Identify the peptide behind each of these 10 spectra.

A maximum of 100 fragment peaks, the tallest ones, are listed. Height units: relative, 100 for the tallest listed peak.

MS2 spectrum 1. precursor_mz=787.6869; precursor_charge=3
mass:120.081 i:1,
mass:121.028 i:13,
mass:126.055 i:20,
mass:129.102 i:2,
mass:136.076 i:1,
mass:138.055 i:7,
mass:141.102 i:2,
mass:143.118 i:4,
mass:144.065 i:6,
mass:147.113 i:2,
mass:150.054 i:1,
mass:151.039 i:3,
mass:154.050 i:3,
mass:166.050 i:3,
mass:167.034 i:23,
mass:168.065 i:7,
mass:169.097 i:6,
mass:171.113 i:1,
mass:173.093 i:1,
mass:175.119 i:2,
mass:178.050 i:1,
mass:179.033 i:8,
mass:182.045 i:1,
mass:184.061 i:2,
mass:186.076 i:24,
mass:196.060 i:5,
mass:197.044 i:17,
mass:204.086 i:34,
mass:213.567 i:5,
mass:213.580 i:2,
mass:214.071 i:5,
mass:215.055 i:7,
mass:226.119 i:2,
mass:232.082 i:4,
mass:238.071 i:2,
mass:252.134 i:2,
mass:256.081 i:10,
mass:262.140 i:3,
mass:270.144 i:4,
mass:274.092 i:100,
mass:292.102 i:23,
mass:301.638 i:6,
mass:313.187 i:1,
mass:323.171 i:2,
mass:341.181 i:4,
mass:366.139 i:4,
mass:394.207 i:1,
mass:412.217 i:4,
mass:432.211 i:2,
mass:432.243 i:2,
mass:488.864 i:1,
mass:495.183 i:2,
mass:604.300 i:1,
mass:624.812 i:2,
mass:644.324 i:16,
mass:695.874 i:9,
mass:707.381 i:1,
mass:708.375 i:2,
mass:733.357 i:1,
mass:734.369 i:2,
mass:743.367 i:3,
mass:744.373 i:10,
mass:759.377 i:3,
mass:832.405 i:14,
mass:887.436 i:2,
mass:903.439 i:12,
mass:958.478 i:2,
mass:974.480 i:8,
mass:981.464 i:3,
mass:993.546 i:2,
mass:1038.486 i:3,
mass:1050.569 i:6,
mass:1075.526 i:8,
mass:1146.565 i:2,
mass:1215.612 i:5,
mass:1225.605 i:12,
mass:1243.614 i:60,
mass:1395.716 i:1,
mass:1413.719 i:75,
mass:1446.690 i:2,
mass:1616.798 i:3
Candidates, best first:
#1 AVPATAASTPDAVDK + O-linked sugar of composition HexNAc1Hex1NeuAc2 (+947.323 Da) (site open) (prob. 90%)
Fragment matches:
ox NeuAc-H2O: 274.09
Y0: 1413.72
y13: 1243.61
ox HexNAc: 204.09
ox HexNAc-H2O: 186.08
ox NeuAc: 292.10
y6: 644.32
y8: 832.41
y13-H2O: 1225.61
y9: 903.44
y10: 974.48
y11: 1075.53
ox HexNAc fragment: 138.06
ox HexNAc-2H2O: 168.07
int PA: 169.10
ox HexNAc fragment: 144.07
int PATAA: 412.22
int PAT: 270.14
ox HexHexNAc: 366.14
int PATA: 341.18
a2: 143.12
Y1: 1616.80
y2: 262.14
int PAT-H2O: 252.13
int PA-CO: 141.10
y1-H2O: 129.10
y12: 1146.57
y4: 432.24
y1: 147.11
b2: 171.11
int AT: 173.09

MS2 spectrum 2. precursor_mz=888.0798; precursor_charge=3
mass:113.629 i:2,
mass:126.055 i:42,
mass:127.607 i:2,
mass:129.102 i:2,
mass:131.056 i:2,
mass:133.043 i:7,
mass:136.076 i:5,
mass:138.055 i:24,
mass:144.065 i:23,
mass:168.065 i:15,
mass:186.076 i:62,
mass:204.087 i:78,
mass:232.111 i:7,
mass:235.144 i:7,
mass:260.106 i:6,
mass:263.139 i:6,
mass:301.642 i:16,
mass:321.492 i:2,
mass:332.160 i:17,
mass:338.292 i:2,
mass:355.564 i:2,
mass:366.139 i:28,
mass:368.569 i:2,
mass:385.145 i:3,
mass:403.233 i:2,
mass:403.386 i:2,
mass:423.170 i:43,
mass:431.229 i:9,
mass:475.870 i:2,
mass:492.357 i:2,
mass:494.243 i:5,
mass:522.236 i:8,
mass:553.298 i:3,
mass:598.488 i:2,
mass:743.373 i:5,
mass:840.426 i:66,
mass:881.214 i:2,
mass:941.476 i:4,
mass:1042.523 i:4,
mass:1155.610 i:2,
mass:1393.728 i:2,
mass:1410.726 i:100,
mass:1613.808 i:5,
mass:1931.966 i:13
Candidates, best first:
#1 YVC[Carbamidomethyl]VPGTITTPPPEIC[Carbamidomethyl]K with O-linked sugar of composition HexNAc2Hex2 (+730.264 Da) (unlocalised) (prob. 90%)
Fragment matches:
y13: 1410.73
ox HexNAc: 204.09
y7: 840.43
ox HexNAc-H2O: 186.08
b3: 423.17
ox HexHexNAc: 366.14
ox HexNAc fragment: 138.06
ox HexNAc fragment: 144.07
ox HexNAc-2H2O: 168.07
Y0: 1931.97
b4: 522.24
a2: 235.14
immonium C(cam): 133.04
int VC[Carbamidomethyl]-CO: 232.11
b2: 263.14
int VC[Carbamidomethyl]: 260.11
a4: 494.24
y6: 743.37
immonium Y: 136.08
y8: 941.48
y9: 1042.52
y10: 1155.61
y1-H2O: 129.10

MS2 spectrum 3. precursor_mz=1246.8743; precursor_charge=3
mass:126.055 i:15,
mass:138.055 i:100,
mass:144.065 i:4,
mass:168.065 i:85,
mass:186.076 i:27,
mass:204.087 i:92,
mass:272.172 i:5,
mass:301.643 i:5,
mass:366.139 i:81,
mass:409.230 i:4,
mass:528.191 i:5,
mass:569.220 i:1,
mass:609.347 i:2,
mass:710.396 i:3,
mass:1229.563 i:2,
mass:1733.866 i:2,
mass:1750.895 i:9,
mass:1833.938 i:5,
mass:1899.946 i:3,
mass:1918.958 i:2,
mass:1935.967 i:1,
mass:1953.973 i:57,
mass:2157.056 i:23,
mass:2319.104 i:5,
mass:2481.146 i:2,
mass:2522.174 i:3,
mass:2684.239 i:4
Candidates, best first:
#1 LIYYN[Glycan:HexNAc5Hex6]C[Carbamidomethyl]TITTVHPR (prob. 90%)
Intensity explained: 92%
Fragment matches:
ox HexNAc fragment: 138.06
ox HexNAc: 204.09
ox HexNAc-2H2O: 168.07
ox HexHexNAc: 366.14
Y1: 1953.97
ox HexNAc-H2O: 186.08
Y2: 2157.06
Y0: 1750.90
y2: 272.17
ox Hex2HexNAc: 528.19
Y3: 2319.10
y3: 409.23
ox HexNAc fragment: 144.07
y6: 710.40
y5: 609.35
Y4: 2481.15

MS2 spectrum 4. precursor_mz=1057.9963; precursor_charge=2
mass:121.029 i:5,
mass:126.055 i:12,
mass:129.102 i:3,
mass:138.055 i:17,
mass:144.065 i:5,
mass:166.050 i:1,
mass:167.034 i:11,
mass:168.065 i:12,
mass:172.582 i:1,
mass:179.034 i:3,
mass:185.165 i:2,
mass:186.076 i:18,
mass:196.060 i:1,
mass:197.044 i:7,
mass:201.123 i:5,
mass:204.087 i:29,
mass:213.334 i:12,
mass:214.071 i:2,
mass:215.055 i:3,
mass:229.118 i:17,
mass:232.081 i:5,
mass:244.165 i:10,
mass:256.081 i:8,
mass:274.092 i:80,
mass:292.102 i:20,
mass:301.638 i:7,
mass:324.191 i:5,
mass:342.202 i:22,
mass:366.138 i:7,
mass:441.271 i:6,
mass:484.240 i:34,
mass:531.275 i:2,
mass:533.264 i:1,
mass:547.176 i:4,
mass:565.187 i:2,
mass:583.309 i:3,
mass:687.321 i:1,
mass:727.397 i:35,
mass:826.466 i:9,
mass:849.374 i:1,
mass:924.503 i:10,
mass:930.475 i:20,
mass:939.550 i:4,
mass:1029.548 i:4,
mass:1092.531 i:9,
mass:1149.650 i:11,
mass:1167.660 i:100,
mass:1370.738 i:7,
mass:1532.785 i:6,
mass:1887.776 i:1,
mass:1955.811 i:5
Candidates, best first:
#1 EVIVPVT[Glycan:O-HexNAc1Hex1NeuAc2]ADPK (prob. 90%)
Intensity explained: 75%
Fragment matches:
Y0: 1167.66
ox NeuAc-H2O: 274.09
y7: 727.40
int PVTAD: 484.24
ox HexNAc: 204.09
b3: 342.20
ox NeuAc: 292.10
ox HexNAc-H2O: 186.08
b2: 229.12
ox HexNAc fragment: 138.06
ox HexNAc-2H2O: 168.07
y2: 244.17
b9: 924.50
y8: 826.47
ox HexHexNAc: 366.14
Y1: 1370.74
b4: 441.27
ox HexNAc fragment: 144.07
b3-H2O: 324.19
a2: 201.12
y9: 939.55
y1-H2O: 129.10
y5: 531.28

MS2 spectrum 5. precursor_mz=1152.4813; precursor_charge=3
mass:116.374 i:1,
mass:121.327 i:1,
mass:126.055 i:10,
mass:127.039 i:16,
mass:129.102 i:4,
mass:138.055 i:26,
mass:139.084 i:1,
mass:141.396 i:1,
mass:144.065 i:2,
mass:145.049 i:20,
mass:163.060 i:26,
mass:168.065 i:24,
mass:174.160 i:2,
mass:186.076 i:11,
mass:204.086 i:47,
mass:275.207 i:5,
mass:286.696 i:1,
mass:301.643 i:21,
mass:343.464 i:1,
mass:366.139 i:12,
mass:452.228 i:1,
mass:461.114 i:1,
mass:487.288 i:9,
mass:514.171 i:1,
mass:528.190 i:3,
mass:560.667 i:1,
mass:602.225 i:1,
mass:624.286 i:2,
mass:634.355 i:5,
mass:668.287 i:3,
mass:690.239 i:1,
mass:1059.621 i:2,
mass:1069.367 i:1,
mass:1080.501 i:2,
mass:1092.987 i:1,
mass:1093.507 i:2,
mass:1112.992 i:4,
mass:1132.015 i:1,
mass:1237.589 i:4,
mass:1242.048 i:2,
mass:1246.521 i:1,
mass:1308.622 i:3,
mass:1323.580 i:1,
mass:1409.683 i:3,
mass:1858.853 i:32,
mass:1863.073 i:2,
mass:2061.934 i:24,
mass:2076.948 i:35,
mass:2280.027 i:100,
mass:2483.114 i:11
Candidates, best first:
#1 VFC[Carbamidomethyl]N[Glycan:HexNAc2Hex6]FTAGGESC[Carbamidomethyl]IFPDKK (prob. 90%)
Intensity explained: 62%
Fragment matches:
Y1: 2280.03
ox HexNAc: 204.09
Y0: 2076.95
ox HexNAc fragment: 138.06
ox HexNAc-2H2O: 168.07
ox HexHexNAc: 366.14
ox HexNAc-H2O: 186.08
Y2: 2483.11
y4: 487.29
y2: 275.21
y5: 634.36
y11: 1237.59
y1-H2O: 129.10
ox Hex2HexNAc: 528.19
b5: 668.29
y13: 1409.68
y12: 1308.62
ox HexNAc fragment: 144.07
Y2^2+: 1242.05

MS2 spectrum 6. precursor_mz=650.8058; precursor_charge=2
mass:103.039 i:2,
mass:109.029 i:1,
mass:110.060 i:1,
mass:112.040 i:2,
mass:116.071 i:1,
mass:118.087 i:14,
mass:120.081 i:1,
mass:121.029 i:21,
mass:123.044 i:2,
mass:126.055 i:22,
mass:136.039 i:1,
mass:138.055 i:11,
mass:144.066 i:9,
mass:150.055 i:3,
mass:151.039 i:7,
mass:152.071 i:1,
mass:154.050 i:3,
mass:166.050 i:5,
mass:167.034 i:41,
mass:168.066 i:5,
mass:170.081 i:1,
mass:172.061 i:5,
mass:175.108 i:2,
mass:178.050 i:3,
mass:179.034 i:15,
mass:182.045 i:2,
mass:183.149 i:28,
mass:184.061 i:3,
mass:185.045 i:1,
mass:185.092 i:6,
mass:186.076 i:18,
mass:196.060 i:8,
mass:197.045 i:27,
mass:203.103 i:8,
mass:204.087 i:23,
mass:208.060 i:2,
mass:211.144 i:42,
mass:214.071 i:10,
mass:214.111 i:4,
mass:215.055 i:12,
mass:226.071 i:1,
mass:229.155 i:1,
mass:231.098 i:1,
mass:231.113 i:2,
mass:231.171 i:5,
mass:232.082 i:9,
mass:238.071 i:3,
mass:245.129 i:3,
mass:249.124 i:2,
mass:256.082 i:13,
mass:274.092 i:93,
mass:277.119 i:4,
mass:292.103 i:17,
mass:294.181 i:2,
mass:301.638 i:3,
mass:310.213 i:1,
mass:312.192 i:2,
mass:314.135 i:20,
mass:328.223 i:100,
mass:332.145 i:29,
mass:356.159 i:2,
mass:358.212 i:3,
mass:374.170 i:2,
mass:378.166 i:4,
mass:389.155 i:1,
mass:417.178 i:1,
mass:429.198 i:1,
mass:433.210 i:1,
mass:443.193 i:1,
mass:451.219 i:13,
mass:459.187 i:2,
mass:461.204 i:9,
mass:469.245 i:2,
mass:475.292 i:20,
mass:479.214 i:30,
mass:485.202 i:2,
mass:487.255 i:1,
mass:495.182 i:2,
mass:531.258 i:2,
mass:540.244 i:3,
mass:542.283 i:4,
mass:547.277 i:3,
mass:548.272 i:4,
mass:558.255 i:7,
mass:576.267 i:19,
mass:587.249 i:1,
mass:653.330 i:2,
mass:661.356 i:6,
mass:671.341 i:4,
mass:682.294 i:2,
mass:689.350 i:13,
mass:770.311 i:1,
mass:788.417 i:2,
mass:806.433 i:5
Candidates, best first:
#1 TTEFPIV, carrying O-linked sugar of composition HexNAc1NeuAc1 (+494.175 Da) at an undetermined site (prob. 90%)
Fragment matches:
y3: 328.22
ox NeuAc-H2O: 274.09
int PI: 211.14
b4: 479.21
b3: 332.15
int PI-CO: 183.15
ox HexNAc: 204.09
y4: 475.29
b3-H2O: 314.14
b5: 576.27
ox HexNAc-H2O: 186.08
ox NeuAc: 292.10
y1: 118.09
a4: 451.22
b6: 689.35
ox HexNAc fragment: 138.06
ox HexNAc fragment: 144.07
b4-H2O: 461.20
b2: 203.10
b5-H2O: 558.26
b2-H2O: 185.09
a6: 661.36
ox HexNAc-2H2O: 168.07
Y0: 806.43
y2: 231.17
a5: 548.27
b6-H2O: 671.34
int EF: 277.12
int TEF: 378.17
int FP: 245.13
int FPI: 358.21
int EF-CO: 249.12
a2: 175.11
int EFP: 374.17
int EFP-H2O: 356.16
int EFPI: 487.26
int TE: 231.10
y3-H2O: 310.21
immonium F: 120.08

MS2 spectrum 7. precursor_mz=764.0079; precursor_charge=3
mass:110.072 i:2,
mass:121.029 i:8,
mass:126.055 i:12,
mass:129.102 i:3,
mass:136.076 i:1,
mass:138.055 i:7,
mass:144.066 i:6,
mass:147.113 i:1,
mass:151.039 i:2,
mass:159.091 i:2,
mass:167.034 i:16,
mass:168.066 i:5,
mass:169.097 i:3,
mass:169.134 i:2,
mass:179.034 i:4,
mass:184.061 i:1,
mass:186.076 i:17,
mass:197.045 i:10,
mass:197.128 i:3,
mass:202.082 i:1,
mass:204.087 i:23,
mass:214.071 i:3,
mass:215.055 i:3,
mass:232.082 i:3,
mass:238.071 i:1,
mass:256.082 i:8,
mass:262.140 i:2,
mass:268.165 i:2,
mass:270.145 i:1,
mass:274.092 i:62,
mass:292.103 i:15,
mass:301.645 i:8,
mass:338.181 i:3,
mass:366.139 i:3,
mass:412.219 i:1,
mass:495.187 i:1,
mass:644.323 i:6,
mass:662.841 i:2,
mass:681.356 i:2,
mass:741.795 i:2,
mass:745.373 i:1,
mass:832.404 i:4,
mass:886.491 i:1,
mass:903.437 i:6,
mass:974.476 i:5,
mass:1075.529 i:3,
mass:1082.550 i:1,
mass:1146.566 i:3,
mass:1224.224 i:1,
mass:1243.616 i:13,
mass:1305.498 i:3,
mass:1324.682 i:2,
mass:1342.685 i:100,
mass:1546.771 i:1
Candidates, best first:
#1 VPATAASTPDAVDK, carrying O-linked sugar of composition HexNAc1Hex1NeuAc2 (+947.323 Da) at an undetermined site (prob. 90%)
Fragment matches:
Y0: 1342.69
ox NeuAc-H2O: 274.09
ox HexNAc: 204.09
ox HexNAc-H2O: 186.08
ox NeuAc: 292.10
y13: 1243.62
ox HexNAc fragment: 138.06
y6: 644.32
y9: 903.44
ox HexNAc fragment: 144.07
ox HexNAc-2H2O: 168.07
y10: 974.48
y8: 832.40
ox HexHexNAc: 366.14
y11: 1075.53
y12: 1146.57
int PA: 169.10
b2: 197.13
y1-H2O: 129.10
y2: 262.14
a2: 169.13
b8-H2O: 681.36
b3: 268.17
y7: 745.37
int PATAA: 412.22
y1: 147.11
int PAT: 270.15

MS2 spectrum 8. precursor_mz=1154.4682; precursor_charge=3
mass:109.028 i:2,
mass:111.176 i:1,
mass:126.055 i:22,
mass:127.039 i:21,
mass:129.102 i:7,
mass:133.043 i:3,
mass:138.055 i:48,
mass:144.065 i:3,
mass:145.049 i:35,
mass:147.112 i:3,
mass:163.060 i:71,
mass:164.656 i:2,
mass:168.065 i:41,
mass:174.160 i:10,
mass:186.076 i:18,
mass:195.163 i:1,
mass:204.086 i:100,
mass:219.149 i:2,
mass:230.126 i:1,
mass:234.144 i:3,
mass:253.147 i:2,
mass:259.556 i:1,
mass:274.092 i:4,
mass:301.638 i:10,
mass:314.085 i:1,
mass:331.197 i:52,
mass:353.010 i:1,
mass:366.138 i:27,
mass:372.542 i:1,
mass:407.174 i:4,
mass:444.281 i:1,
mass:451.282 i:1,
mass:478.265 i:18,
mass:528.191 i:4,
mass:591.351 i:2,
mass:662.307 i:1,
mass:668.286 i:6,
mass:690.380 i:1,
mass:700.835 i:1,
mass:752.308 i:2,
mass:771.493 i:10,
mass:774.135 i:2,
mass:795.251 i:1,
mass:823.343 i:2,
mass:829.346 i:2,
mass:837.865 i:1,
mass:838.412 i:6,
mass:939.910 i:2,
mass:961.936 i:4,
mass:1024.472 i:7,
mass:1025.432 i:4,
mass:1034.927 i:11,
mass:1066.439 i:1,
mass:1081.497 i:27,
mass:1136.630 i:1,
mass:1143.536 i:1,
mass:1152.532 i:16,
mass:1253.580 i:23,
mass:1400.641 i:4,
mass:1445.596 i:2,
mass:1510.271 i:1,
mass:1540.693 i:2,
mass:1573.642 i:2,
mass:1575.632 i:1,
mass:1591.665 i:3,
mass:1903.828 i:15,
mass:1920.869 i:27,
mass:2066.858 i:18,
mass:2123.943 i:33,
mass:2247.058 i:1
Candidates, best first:
#1 VFC[Carbamidomethyl]N[Glycan:HexNAc2Hex7]FTAGGESC[Carbamidomethyl]IFPSK (prob. 90%)
Intensity explained: 64%
Fragment matches:
ox HexNAc: 204.09
y3: 331.20
ox HexNAc fragment: 138.06
ox HexNAc-2H2O: 168.07
Y1: 2123.94
y10: 1081.50
Y0: 1920.87
ox HexHexNAc: 366.14
y12: 1253.58
ox HexNAc-H2O: 186.08
y4: 478.27
y11: 1152.53
y1-H2O: 129.10
y9: 1024.47
b5: 668.29
y7: 838.41
ox Hex2HexNAc: 528.19
y13: 1400.64
b3: 407.17
y1: 147.11
ox HexNAc fragment: 144.07
y2: 234.14
immonium C(cam): 133.04
b6-NH3: 752.31
b14-NH3: 1573.64
b7-NH3: 823.34
a2: 219.15
y15-NH3^2+: 829.35
y5: 591.35
y15^2+: 837.87
y13^2+: 700.84

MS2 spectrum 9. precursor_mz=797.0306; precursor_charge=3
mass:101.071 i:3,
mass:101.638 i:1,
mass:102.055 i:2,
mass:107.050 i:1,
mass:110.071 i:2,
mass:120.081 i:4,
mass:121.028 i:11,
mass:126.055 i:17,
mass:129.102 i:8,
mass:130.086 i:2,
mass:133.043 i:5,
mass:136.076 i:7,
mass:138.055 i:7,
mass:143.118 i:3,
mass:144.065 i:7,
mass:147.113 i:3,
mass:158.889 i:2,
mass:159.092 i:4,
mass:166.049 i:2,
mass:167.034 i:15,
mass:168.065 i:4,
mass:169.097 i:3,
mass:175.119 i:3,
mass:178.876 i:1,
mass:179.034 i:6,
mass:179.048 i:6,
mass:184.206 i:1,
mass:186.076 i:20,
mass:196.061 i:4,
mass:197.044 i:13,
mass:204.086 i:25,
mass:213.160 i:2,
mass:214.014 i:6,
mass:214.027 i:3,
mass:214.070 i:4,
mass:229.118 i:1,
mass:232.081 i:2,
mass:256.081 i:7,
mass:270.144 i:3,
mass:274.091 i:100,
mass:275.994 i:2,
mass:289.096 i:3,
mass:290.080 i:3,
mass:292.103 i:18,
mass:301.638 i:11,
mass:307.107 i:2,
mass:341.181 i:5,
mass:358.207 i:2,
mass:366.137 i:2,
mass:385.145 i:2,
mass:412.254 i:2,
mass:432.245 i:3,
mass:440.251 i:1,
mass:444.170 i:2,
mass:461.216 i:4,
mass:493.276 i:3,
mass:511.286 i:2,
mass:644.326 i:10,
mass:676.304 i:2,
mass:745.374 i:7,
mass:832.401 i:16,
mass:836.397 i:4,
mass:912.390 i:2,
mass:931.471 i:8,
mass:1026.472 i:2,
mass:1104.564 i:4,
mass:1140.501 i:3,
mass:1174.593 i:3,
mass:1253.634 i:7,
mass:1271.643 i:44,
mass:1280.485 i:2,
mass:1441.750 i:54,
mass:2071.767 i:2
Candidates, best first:
#1 AVPATAVSTPDAVDK plus O-linked sugar of composition HexNAc1Hex1NeuAc2 (+947.323 Da), site not determined (prob. 90%)
Fragment matches:
ox NeuAc-H2O: 274.09
Y0: 1441.75
y13: 1271.64
ox HexNAc: 204.09
ox HexNAc-H2O: 186.08
ox NeuAc: 292.10
y8: 832.40
y6: 644.33
y9: 931.47
y1-H2O: 129.10
ox HexNAc fragment: 138.06
ox HexNAc fragment: 144.07
y13-H2O: 1253.63
y7: 745.37
int PATA: 341.18
ox HexNAc-2H2O: 168.07
int PA: 169.10
int PAT: 270.14
y12: 1174.59
y4: 432.25
a2: 143.12
b6-H2O: 493.28
y1: 147.11
ox HexHexNAc: 366.14
b6: 511.29
a5: 412.25
y1-NH3: 130.09
b5: 440.25

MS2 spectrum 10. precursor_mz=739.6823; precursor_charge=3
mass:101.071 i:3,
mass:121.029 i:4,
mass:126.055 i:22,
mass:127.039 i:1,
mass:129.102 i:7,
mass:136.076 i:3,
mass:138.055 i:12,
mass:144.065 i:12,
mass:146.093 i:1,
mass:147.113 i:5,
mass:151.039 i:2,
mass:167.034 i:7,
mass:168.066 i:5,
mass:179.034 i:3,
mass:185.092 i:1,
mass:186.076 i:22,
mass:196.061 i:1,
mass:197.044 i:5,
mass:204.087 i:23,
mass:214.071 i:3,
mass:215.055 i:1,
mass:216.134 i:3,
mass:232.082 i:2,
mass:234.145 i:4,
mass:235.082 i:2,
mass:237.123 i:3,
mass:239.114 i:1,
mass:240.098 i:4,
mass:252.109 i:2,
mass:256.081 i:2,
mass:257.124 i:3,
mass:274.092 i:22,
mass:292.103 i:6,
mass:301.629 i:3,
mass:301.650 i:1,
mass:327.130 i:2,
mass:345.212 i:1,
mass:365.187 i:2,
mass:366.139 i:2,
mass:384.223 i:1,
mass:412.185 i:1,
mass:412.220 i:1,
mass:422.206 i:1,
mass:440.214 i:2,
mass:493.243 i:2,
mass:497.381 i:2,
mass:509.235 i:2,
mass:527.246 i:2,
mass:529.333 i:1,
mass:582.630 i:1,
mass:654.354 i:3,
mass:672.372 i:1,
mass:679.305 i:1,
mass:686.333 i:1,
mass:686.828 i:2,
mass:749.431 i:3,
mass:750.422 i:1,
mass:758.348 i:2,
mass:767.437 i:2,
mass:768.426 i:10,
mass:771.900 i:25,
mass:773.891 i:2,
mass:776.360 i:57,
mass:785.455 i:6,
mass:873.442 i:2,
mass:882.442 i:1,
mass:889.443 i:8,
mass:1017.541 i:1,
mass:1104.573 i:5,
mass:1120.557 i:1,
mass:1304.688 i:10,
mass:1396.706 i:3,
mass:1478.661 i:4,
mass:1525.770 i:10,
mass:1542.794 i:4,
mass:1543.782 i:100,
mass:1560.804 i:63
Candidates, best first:
#1 QQSLSKIPGEQMSK with O-linked sugar of composition HexNAc1Hex1NeuAc1 (+656.228 Da) (unlocalised) (prob. 90%)
Fragment matches:
Y0: 1560.80
y7: 776.36
ox HexNAc: 204.09
ox NeuAc-H2O: 274.09
ox HexNAc-H2O: 186.08
ox HexNAc fragment: 144.07
ox HexNAc fragment: 138.06
y12: 1304.69
b7-NH3: 768.43
y8: 889.44
y1-H2O: 129.10
ox NeuAc: 292.10
b7: 785.46
y10: 1104.57
ox HexNAc-2H2O: 168.07
y1: 147.11
y2: 234.15
b2-NH3: 240.10
b2: 257.12
y2-H2O: 216.13
b6-H2O: 654.35
b13-H2O: 1396.71
a1: 101.07
b5-NH3: 527.25
b3-NH3: 327.13
y3: 365.19
ox HexHexNAc: 366.14
b7-H2O: 767.44
y4: 493.24
b4-NH3: 440.21
y7-H2O: 758.35
y9: 1017.54
b6: 672.37
y6: 679.31
int PGEQ: 412.19
b7-H2O^2+: 384.22
b2-H2O: 239.11
Y1^2+: 882.44

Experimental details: In terms of species, the sample is from Xenopus laevis. Protease: trypsin. MS/MS acquired on Q Exactive HF-X. The peak lists were processed by MaxQuant, which moves fragments of known charge to their 1+ m/z.